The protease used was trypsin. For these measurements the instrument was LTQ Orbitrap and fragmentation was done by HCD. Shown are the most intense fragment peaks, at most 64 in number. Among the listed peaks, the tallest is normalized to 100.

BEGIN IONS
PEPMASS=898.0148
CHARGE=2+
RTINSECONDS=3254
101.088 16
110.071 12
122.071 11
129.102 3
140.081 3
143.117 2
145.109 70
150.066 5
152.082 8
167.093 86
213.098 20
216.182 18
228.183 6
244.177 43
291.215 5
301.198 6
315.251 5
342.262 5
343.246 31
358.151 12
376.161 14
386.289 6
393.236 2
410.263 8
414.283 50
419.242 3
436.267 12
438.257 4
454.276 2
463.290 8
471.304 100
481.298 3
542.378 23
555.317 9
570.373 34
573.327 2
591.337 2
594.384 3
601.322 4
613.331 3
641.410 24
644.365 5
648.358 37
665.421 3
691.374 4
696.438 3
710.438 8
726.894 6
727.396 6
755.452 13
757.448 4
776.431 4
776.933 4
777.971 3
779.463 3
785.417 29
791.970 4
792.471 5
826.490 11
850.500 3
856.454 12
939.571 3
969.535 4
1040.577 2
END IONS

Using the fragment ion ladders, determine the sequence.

Precursor m/z 898.0148, charge 2+, neutral mass 1794.015 Da.

Here is the y series, read from the C-terminus and starting from water plus a proton (19.018):
y1 213.098: +194.080 = H(+57.02)
y2 376.161: +163.063 = Y
y3 648.358: +272.197 = K(+144.10)
y4 785.417: +137.059 = H
y5 856.454: +71.037 = A
y6 969.535: +113.081 = L/I
y7 1040.577: +71.042 = A
Whole peptide (MH+) minus the last y ion: 754.45 = an unresolved gap

Series: b; read from: N-terminus; start: a proton (1.007):
b1 244.177: +243.170 = V with the terminal +144.10
b2 343.246: +99.069 = V
b3 414.283: +71.037 = A
b4 471.304: +57.021 = G
b5 570.373: +99.069 = V
b6 641.410: +71.037 = A
b7 755.452: +114.042 = N
b8 826.490: +71.038 = A
b9 939.571: +113.081 = L/I

The peptide assignment is [iTRAQ4plex]-VVAGVANALAHK[iTRAQ4plex]YH[Carbamidomethyl], for which the calculated mass is 1794.014 Da. The mass differences alone cannot distinguish L from I.

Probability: 90%
Annotation: 471.304 = b4 | 145.109 = intact tag | 414.283 = b3 | 244.177 = b1 | 648.358 = y3 | 570.373 = b5 | 343.246 = b2 | 785.417 = y4 | 641.410 = b6 | 542.378 = a5 | 213.098 = y1 | 216.182 = a1 | 376.161 = y2 | 755.452 = b7 | 436.267 = internal K[iTRAQ4plex]Y | 110.071 = imm H | 856.454 = y5 | 358.151 = y2-H2O | 826.490 = b8 | 710.438 = b12++ | 410.263 = internal HK[iTRAQ4plex] | 386.289 = a3 | 727.396 = y12++ M+1 | 726.894 = y12++ | 315.251 = a2 | 644.365 = internal AHK[iTRAQ4plex]Y | 792.471 = b13++ M+1 | 776.933 = y13++ M+1 | 691.374 = y11++ | 791.970 = b13++ | 969.535 = y6 | 776.431 = y13++ | 594.384 = internal LAHK[iTRAQ4plex] | 481.298 = internal AHK[iTRAQ4plex] | 613.331 = y9++ | 939.571 = b9 | 573.327 = internal HK[iTRAQ4plex]Y | 1040.577 = y7